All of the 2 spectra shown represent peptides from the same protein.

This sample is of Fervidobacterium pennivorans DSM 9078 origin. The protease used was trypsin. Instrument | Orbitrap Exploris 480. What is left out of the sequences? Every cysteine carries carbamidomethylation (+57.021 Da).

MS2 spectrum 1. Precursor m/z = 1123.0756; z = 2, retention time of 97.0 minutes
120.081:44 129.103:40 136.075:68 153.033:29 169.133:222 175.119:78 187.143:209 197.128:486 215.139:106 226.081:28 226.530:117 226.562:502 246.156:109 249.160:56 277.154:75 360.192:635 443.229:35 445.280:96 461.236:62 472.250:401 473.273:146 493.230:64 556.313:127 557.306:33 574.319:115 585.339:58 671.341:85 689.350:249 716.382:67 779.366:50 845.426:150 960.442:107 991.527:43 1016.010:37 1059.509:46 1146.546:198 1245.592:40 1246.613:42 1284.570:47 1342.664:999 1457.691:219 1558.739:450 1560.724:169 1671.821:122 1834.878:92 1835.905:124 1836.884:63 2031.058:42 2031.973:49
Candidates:
1) TIPVYITDPVSVDEMIPEAR: high
What each peak is: 1342.664 [y12] | 360.192 [PVY internal] | 197.128 [b2-H2O] | 1558.739 [y14] | 472.250 [y4] | 689.350 [PVYITD internal] | 1457.691 [y13] | 187.143 [a2] | 1146.546 [y10] | 845.426 [y7] | 473.273 [IPVY internal] | 556.313 [b5-H2O] | 1671.821 [y15] | 574.319 [b5] | 246.156 [y2] | 960.442 [y8] | 215.139 [b2] | 1834.878 [y16] | 175.119 [y1] | 277.154 [YI internal] | 136.075 [imm Y] | 716.382 [y6] | 493.230 [YITD internal] | 585.339 [y5] | 249.160 [YI-CO internal] | 1059.509 [y9] | 1016.010 [y18^2]

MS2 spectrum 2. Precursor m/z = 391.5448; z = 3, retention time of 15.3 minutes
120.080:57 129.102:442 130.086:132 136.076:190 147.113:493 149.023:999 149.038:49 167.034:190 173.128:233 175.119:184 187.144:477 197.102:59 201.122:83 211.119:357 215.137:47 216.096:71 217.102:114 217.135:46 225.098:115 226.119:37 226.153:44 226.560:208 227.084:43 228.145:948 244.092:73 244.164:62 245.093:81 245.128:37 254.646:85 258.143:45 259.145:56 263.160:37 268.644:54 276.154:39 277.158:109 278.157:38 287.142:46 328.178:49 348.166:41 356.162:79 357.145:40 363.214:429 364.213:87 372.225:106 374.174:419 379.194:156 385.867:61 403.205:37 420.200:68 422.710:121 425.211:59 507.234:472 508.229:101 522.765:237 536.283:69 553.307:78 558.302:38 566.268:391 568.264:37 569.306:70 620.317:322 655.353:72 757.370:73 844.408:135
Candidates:
1) KSLSHISNMR: high
What each peak is: 507.234 [y4] | 620.317 [y5] | 522.765 [y9^2] | 175.119 [y1] | 379.194 [y6^2] | 844.408 [y7] | 422.710 [y7^2] | 277.158 [b5^2] | 553.307 [b5] | 757.370 [y6] | 536.283 [b5-NH3] | 420.200 [y3] | 385.867 [parent-NH3^3] | 425.211 [SLSH internal] | 268.644 [b5-NH3^2]

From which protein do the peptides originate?
Probable butyrate kinase (buk, H9UAE2).

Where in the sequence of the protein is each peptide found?
TIPVYITDPVSVDEMIPEAR (122-141), KSLSHISNMR (151-160).

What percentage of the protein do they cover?
That is 30 of 358 residues, so 8%.